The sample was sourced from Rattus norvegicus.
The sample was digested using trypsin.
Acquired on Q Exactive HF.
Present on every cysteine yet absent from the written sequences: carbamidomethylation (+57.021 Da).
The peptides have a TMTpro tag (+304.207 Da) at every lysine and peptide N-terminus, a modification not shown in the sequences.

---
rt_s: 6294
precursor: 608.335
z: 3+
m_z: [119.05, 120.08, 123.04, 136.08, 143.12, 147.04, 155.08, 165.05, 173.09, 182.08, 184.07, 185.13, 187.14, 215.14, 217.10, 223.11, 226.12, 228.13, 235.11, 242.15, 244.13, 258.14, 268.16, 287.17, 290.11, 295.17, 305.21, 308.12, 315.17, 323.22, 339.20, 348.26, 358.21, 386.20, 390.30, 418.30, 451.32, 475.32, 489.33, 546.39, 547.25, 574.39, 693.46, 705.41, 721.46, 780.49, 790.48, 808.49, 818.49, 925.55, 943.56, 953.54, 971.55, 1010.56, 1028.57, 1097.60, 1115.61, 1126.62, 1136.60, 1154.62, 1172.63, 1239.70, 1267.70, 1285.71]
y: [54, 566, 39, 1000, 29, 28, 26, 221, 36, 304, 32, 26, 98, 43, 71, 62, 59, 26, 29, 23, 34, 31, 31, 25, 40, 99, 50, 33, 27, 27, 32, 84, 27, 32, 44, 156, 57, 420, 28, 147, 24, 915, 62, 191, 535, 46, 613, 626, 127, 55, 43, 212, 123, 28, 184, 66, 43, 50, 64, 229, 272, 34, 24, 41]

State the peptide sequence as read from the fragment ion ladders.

Taking the precursor at m/z 608.335 with its charge of 3+, we get a neutral mass of 1821.983 Da.

We read the b series from the N-terminus, starting from a proton (1.007):
b1 418.30: +417.29 = L/I with the terminal +304.21
b2 475.32: +57.02 = G
b3 574.39: +99.07 = V
b4 721.46: +147.07 = F
b5 808.49: +87.03 = S
b6 971.55: +163.06 = Y
b7 1028.57: +57.02 = G
b8 1115.61: +87.04 = S
b9 1172.63: +57.02 = G
b10 1285.71: +113.08 = L/I
Last b -> MH+ - H2O (whole peptide): 519.27 = a gap, left open

What the steps support is LGVFSYGSGL(519.27 Da); they leave the rest open. Any L could be I.

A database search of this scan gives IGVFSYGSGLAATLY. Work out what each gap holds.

AATLY accounts for the 519.27 gap (calc. 519.269).
Its calculated mass is 1821.984 Da, and the precursor gives 1821.983.

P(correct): 0.99
Ions assigned:
m/z 120.08: immonium F
m/z 136.08: immonium Y
m/z 155.08: internal AT-H2O
m/z 173.09: internal AT
m/z 182.08: y1
m/z 185.13: internal LA
m/z 187.14: internal TL-CO
m/z 215.14: internal TL
m/z 217.10: internal FS-H2O
m/z 226.12: internal AAT-H2O
m/z 235.11: internal FS
m/z 242.15: internal GLA
m/z 244.13: internal AAT
m/z 258.14: internal SGL
m/z 290.11: internal SYG-H2O
m/z 295.17: y2
m/z 305.21: cleaved tag
m/z 308.12: internal SYG
m/z 315.17: internal GSGL
m/z 390.30: a1
m/z 418.30: b1
m/z 475.32: b2
m/z 546.39: a3
m/z 574.39: b3
m/z 693.46: a4
m/z 721.46: b4
m/z 780.49: a5
m/z 790.48: b5-H2O
m/z 808.49: b5
m/z 943.56: a6
m/z 953.54: b6-H2O
m/z 971.55: b6
m/z 1010.56: b7-H2O
m/z 1028.57: b7
m/z 1097.60: b8-H2O
m/z 1115.61: b8
m/z 1154.62: b9-H2O
m/z 1172.63: b9
m/z 1267.70: b10-H2O
m/z 1285.71: b10